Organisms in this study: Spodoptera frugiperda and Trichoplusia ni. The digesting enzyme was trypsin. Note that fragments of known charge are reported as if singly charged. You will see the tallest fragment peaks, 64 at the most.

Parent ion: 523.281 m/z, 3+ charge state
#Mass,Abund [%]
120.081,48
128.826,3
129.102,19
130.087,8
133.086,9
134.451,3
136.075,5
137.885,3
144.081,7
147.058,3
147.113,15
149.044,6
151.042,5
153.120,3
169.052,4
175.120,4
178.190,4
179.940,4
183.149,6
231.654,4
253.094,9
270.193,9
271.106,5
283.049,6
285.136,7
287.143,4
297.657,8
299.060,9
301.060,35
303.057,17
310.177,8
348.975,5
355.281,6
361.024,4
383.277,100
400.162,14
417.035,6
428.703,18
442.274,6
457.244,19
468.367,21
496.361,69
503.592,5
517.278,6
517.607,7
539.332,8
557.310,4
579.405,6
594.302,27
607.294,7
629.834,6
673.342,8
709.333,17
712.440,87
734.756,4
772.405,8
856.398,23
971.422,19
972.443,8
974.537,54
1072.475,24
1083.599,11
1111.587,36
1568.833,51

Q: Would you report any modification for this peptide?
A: No modification to report.

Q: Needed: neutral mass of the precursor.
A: 1566.821 Da; that is (m/z − 1.00728) times 3.

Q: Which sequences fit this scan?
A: RILITDFDHFYK (0.99)

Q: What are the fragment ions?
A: {"y1": 147.113, "y2": 310.177, "y3": 457.244, "y4": 594.302, "y4 2+": 297.657, "y5": 709.333, "y6": 856.398, "y6 2+": 428.703, "y7": 971.422, "y8": 1072.475, "b2": 270.193, "b3": 383.277, "b4": 496.361, "b6": 712.440, "b8": 974.537, "b9": 1111.587, "b10 2+": 629.834, "y1-H2O": 129.102, "y1-NH3": 130.087, "b5-H2O": 579.405, "a3": 355.281, "a4": 468.367, "a9": 1083.599, "parent-H2O 3+": 517.278, "parent-NH3 3+": 517.607, "int(DH)": 253.094, "int(HF)": 285.136, "int(FDH)": 400.162, "immonium F": 120.081, "immonium Y": 136.075}

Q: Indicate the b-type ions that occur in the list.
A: b2, b3, b4, b6, b8, b9 and b10.

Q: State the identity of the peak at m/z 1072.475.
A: m/z 1072.475 is identified as y8, representing the last 8 residues (TDFDHFYK), charge 1+.